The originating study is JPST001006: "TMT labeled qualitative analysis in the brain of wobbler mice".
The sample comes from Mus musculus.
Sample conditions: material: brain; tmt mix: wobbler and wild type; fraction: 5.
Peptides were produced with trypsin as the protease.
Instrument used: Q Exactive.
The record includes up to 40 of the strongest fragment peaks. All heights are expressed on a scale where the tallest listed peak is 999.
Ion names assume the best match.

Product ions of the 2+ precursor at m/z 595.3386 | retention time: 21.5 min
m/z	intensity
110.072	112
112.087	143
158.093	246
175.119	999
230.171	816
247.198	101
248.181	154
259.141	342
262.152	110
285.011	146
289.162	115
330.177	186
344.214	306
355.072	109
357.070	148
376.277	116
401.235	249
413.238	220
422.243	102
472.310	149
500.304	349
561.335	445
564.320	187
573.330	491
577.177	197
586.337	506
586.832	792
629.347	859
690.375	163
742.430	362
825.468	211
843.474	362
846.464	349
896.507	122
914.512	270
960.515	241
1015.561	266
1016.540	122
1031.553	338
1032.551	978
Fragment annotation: 112.087 Imm-R-NH3 | 158.093 y1-NH3 | 175.119 y1 | 230.171 whole tag | 259.141 y2-NH3 | 330.177 y3-NH3 | 344.214 b1 | 401.235 b2 | 472.310 a3 | 500.304 b3 | 561.335 y5 | 586.337 precursor-H2O^2 | 586.832 precursor-NH3^2 | 629.347 b4 | 690.375 y6 | 742.430 b5 | 825.468 b6-H2O | 843.474 b6 | 846.464 y8 | 896.507 b7-H2O | 914.512 b7 | 1015.561 b8
Proposed sequence: [+229.1629]-NGVELTATR, 0.99
Chemical formula: C47[13C]4H89N14[15N]O17
Precursor mass error: -3.3 ppm
Matched intensity: 68%
Backbone bonds with an ion: 8 of 8
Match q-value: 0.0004
Taxon: Mus musculus
Precursor neutral mass: 1188.663 Da
Residues whose order the peaks leave open: none